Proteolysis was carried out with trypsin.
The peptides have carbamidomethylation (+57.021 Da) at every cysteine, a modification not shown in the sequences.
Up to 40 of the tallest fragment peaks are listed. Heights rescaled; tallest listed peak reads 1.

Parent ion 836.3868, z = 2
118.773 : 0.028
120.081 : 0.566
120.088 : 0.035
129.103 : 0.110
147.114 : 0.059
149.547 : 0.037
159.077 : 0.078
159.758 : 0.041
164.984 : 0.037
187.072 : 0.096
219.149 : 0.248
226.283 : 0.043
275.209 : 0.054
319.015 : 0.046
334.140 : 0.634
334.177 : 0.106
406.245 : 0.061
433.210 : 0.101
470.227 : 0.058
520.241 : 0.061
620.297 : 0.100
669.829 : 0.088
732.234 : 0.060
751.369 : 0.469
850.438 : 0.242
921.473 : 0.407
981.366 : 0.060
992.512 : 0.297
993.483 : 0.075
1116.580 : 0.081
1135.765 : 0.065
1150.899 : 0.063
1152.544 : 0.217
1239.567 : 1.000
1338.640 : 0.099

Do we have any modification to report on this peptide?
No modifications to list.

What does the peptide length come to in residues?
Its length is 15 residues.

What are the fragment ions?
147.11 y1 +K; 275.21 y2 +K; 406.25 y3 +M; 751.37 y6 +SEE; 850.44 y7 +V; 921.47 y8 +A; 992.51 y9 +A; 1152.54 y10 +C; 1239.57 y11 +S; 620.30 y11^2+; 1338.64 y12 +V; 669.83 y12^2+; 187.07 b2 +GE; 334.14 b3 +F; 433.21 b4 +V; 520.24 b5 +S; 129.10 y1-H2O; 159.08 a2; 334.18 int FVS; 120.08 immonium F

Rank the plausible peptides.
GEFVSCAAVSEEMKK, probability 99%

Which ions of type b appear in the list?
b2, b3, b4 and b5.

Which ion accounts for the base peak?
At m/z 1239.567 the ion is y11, which denotes the last 11 residues (SCAAVSEEMKK), charge 1+.